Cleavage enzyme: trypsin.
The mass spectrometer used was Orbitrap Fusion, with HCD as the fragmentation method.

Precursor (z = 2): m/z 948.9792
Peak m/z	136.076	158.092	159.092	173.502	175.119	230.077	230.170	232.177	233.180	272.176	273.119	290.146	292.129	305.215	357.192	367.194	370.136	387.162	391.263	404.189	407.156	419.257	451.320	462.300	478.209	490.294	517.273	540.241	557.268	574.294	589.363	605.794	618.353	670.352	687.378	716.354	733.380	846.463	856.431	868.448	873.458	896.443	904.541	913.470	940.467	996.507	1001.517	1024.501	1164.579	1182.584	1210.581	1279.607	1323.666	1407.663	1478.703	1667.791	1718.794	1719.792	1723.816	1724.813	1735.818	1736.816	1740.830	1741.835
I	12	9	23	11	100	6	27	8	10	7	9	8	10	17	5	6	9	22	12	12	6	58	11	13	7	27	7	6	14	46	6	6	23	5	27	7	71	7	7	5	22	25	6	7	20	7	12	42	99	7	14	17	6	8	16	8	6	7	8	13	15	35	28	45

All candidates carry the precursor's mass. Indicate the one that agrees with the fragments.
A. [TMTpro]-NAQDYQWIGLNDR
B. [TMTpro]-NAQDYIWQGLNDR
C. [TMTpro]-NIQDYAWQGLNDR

A, i.e. [TMTpro]-NAQDYQWIGLNDR. Match counts for b and y ions: 20 for A, 16 for B and 8 for C.

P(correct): 99%
Peak labels: 175.119 -> y1; 1164.579 -> y9; 733.380 -> b4; 419.257 -> b1; 574.294 -> y5; 1024.501 -> b6; 490.294 -> b2; 687.378 -> y6; 896.443 -> b5; 618.353 -> b3; 159.092 -> W immonium; 873.458 -> y7; 387.162 -> y3-NH3; 940.467 -> prec-NH3 2+; 305.215 -> intact tag; 1279.607 -> y10; 1478.703 -> y12; 557.268 -> y5-NH3; 1210.581 -> b7; 462.300 -> a2; 404.189 -> y3; 1001.517 -> y8; 136.076 -> Y immonium; 391.263 -> a1; 292.129 -> internal YQ; 158.092 -> y1-NH3; 273.119 -> y2-NH3; 1407.663 -> y11; 290.146 -> y2; 478.209 -> internal YQW; 996.507 -> a6; 1182.584 -> a7; 517.273 -> y4; 856.431 -> y7-NH3; 716.354 -> b4-NH3; 407.156 -> internal QDY; 1323.666 -> b8; 230.077 -> internal ND; 868.448 -> a5; 357.192 -> internal WIG; 670.352 -> y6-NH3